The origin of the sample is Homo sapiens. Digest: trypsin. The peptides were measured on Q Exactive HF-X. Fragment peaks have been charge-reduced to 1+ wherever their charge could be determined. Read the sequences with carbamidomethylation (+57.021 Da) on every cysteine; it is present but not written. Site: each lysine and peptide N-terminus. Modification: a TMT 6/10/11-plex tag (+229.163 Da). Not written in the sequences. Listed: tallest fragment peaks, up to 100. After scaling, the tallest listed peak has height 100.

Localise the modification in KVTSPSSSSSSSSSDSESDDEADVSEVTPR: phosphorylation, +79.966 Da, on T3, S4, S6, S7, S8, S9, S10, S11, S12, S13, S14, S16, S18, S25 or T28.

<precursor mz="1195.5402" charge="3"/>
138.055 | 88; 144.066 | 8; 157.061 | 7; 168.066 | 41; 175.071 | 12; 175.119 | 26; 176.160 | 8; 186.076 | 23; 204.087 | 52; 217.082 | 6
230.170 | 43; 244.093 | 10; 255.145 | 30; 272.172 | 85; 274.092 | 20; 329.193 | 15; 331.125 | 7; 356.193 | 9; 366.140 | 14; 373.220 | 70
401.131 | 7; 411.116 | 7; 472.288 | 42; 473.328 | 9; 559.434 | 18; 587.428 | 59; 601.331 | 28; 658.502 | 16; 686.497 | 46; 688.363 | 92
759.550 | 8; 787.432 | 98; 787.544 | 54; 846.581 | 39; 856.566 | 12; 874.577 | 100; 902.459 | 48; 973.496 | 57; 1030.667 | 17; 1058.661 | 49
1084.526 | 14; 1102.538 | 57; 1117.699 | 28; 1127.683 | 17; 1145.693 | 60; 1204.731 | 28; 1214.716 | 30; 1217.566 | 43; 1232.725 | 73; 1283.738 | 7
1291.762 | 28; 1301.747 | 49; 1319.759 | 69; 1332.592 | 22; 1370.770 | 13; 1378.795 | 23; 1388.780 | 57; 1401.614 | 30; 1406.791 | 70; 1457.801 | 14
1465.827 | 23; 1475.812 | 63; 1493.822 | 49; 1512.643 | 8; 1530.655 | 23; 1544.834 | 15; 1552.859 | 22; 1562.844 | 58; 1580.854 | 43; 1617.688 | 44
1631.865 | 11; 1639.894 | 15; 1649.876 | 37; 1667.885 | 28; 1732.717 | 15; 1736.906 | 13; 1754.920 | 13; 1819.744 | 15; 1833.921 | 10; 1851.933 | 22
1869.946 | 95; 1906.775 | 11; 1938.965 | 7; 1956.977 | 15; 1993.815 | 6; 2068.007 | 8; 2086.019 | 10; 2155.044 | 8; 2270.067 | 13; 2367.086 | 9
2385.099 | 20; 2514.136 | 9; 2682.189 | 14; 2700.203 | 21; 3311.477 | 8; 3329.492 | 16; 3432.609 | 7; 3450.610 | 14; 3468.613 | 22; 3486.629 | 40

Agreement with b16 at 1956.977 and b17 at 2086.019 is found for S18 but not for S16. For b14 at 1754.920, b15 at 1869.946 and b16 at 1956.977, S18 gives a match and placement on S14 gives none. Checked against b13 at 1667.885, b15 at 1869.946 and b16 at 1956.977: S18 fits, no fit for S13. Answer: S18 (KVTSPSSSSSSSSSDSES[Phospho]DDEADVSEVTPR).

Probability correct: 99%
Ion assignments: y1 (175.119), y2 (272.172), y3 (373.220), y4 (472.288), y5 (601.331), y6 (688.363), y7 (787.432), y8 (902.459), y9 (973.496), y10 (1102.538), y11 (1217.566), y12 (1332.592), b1 (587.428), b2 (686.497), b3 (787.544), b4 (874.577), b6 (1058.661), b7 (1145.693), b8 (1232.725), b9 (1319.759), b10 (1406.791), b11 (1493.822), b12 (1580.854), b13 (1667.885), b14 (1754.920), b15 (1869.946), b16 (1956.977), b17 (2086.019), y2-17 (255.145), y3-17 (356.193), y10-18 (1084.526), y13-98 (1401.614), y14-98 (1530.655), y15-98 (1617.688), y16-98 (1732.717), y17-98 (1819.744), y18-98 (1906.775), y19-98 (1993.815), b4-18 (856.566), b7-18 (1127.683), b8-18 (1214.716), b9-18 (1301.747), b10-18 (1388.780), b11-18 (1475.812), b12-18 (1562.844), b13-18 (1649.876), b14-18 (1736.906), b15-18 (1851.933), b16-18 (1938.965), b17-18 (2068.007), b18-98 (2155.044), b19-98 (2270.067), b20-98 (2385.099), b21-98 (2514.136), b23-98 (2700.203), a1 (559.434), a2 (658.502), a3 (759.550), a4 (846.581), a6 (1030.667), a7 (1117.699), a8 (1204.731), a9 (1291.762), a10 (1378.795), a11 (1465.827), a12 (1552.859), a13 (1639.894), int(SS-18) (157.061), int(SS) (175.071), int(SE) (217.082), tag ion (230.170)